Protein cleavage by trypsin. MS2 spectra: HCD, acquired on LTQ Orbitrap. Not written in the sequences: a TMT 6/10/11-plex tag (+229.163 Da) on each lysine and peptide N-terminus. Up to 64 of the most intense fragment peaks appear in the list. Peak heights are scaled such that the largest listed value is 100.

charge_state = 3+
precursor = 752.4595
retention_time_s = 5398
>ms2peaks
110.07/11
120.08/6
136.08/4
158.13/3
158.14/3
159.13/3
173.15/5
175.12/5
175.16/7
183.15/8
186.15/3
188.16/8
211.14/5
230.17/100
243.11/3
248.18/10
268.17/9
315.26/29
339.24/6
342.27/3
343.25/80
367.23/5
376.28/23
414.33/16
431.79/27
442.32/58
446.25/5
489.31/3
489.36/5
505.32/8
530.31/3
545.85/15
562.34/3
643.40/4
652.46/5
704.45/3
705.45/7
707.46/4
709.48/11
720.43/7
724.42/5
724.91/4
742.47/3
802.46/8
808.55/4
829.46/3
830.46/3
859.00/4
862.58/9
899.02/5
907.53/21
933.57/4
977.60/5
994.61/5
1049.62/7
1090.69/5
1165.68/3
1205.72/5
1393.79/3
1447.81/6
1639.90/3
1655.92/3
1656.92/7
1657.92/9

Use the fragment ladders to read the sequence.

From precursor m/z 752.4595 and charge 3+, the neutral mass comes to 2254.357 Da.

y ions read from the C-terminal end; the starting point is water plus a proton (19.018):
y1 376.28: +357.26 = K(+229.16)
y2 505.32: +129.04 = E
y3 862.58: +357.26 = K(+229.16)
y4 977.60: +115.02 = D
y5 1090.69: +113.09 = L/I
y6 1205.72: +115.03 = D
y8 1447.81: +242.09 = a gap that could be N + Q
Last y -> MH+ (whole peptide): 807.55 = a gap, left open

The b series is read from the N-terminus and starts from a proton (1.007):
b1 343.25: +342.24 = L/I with the terminal +229.16
b2 442.32: +99.07 = V
b4 652.46: +210.14 = a gap that could be L/I + P
b5 709.48: +57.02 = G
b6 808.55: +99.07 = V
b(n) 1165.68: +357.13 = a gap, left open
b(n) 1393.79: +228.11 = a gap that could be D + L/I, or E + V, or M + P
What remains between the final b ion and the whole peptide (MH+, less water)? 843.56 = a gap, left open

Reading, N- to C-terminus: LV[210.14]GV[242.09]DLDKEK (unresolved stretches are given as masses). Read L as L or I.

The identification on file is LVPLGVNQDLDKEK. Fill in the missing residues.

The gap of 210.14 is PL, calculated 210.137.
The gap of 242.09 is NQ, calculated 242.102.
Calculated mass 2254.351 Da; observed 2254.357 Da.

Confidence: almost certain, 99%
Marked peaks:
183.15,int(PL-CO)
211.14,int(PL)
230.17,cleaved tag
243.11,int(NQ)
268.17,int(PLG)
315.26,a1
343.25,b1
367.23,int(VPLG)
376.28,y1
414.33,a2
431.79,y3++
442.32,b2
489.31,y4++
505.32,y2
545.85,y5++
652.46,b4
709.48,b5
802.46,y10++
808.55,b6
859.00,y11++
862.58,y3
899.02,y12-NH3++
907.53,y12++
977.60,y4
1090.69,y5
1165.68,b9
1205.72,y6
1393.79,b11
1447.81,y8